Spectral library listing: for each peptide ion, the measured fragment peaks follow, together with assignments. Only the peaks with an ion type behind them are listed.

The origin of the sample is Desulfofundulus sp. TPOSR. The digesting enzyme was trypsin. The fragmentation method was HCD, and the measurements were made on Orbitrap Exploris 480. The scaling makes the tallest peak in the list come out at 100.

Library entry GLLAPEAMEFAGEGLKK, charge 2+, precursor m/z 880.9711
1406.708 | 100% <y(13)> / 284.198 | 85% <b(3)> / 704.357 | 73% <y(13)++ 13C> / 703.856 | 65% <y(13)++>
739.874 | 23% <y(14)++ 13C> / 1180.611 | 20% <y(11)> / 171.113 | 18% <b(2)> / 1109.566 | 17% <y(10)>
739.378 | 17% <y(14)++> / 355.235 | 16% <b(4)> / 849.486 | 15% <y(8)> / 978.529 | 15% <y(9)>
298.141 | 14% <int APE> / 129.103 | 14% <y(1)-H2O> / 631.382 | 13% <y(6)> / 1477.755 | 11% <y(14)>
1478.751 | 11% <y(14) 13C> / 143.119 | 10% <a(2)> / 227.104 | 10% <int PE> / 702.418 | 10% <y(7)>
1309.659 | 8% <y(12)> / 327.242 | 8% <a(4)> / 445.313 | 7% <y(4)> / 120.082 | 6% <imm F>
199.109 | 6% <int PE-CO> / 147.114 | 5% <y(1)> / 275.210 | 4% <y(2)> / 429.183 | 4% <int PEAM>
695.349 | 4% <y(13)-NH3++> / 130.087 | 3% <y(1)-NH3> / 1388.696 | 3% <y(13)-H2O> / 558.225 | 3% <int PEAME>
795.911 | 3% <y(15)++> / 169.098 | 3% <int AP> / 185.130 | 3% <int LA>
Estimated confidence: 0.99

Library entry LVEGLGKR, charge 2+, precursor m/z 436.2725
659.386 | 100% <y(6)> / 185.166 | 56% <a(2)> / 530.343 | 29% <y(5)> / 213.161 | 20% <b(2)>
758.456 | 17% <y(7)> / 379.731 | 11% <y(7)++> / 175.120 | 10% <y(1)> / 321.191 | 10% <y(6)-H2O++>
641.375 | 7% <y(6)-H2O> / 330.197 | 7% <y(6)++> / 360.236 | 7% <y(3)> / 473.322 | 3% <y(4)>
265.675 | 2% <y(5)++> / 143.118 | 2% <int GL-CO> / 201.125 | 2% <int VE-CO> / 229.119 | 1% <int VE>
102.055 | 1% <imm E> / 513.315 | 1% <y(5)-NH3> / 186.125 | 1% <int GK> / 343.210 | 1% <y(3)-NH3>
171.114 | 1% <int GL> / 427.760 | 1% <precursor-NH3++>
Estimated confidence: 0.99